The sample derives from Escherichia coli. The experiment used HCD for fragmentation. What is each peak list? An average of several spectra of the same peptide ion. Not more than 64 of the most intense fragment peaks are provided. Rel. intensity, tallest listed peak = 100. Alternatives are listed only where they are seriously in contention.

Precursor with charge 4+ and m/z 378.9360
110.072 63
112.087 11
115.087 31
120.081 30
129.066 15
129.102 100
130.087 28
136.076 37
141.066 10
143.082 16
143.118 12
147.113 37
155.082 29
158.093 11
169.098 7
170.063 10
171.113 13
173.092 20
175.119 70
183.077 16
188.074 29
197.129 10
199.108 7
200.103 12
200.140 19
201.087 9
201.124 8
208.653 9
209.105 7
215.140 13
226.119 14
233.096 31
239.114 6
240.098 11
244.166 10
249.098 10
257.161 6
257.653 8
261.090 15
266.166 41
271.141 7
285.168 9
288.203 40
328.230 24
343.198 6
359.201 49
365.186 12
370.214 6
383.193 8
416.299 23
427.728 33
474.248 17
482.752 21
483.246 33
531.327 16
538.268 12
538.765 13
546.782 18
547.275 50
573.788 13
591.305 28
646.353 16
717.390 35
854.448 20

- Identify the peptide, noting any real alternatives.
  MEAAQQHADDKIR
Certainty: confident, 99%
Also possible: nothing close

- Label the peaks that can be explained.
  - y1+, 175.119
- imm(H), 110.072
- y9-NH3++, 547.275
- y6++, 359.201
- y4++, 266.166
- y2+, 288.203
- y6+, 717.390
- y8-NH3++, 483.246
- y7++, 427.728
- internal AA-CO, 115.087
- a2+, 233.096
- y10++, 591.305
- y3+, 416.299
- y8-H2O++, 482.752
- internal EA-CO, 173.092
- y7+, 854.448
- y3-NH3++, 200.140
- y9-H2O++, 546.782
- internal AA, 143.082
- y4+, 531.327
- y5+, 646.353
- internal EA-H2O, 183.077
- b2+, 261.090
- internal AQ, 200.103
- imm(R-NH3), 112.087
- y1-NH3+, 158.093
- internal EA, 201.087
- y3++, 208.653
- y4-NH3++, 257.653
- internal HA, 209.105
- internal AAQ, 271.141
- y4-H2O++, 257.161

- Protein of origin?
  DNA recombination protein RmuC (rmuC, P0AG71), residues 90 to 102.

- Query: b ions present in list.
  b2.

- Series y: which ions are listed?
  y1, y2, y3, y4, y5, y6, y7 and y10.

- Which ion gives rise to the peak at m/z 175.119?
  You are looking at y1+ at m/z 175.119, which corresponds to the last residue (R), charge 1+.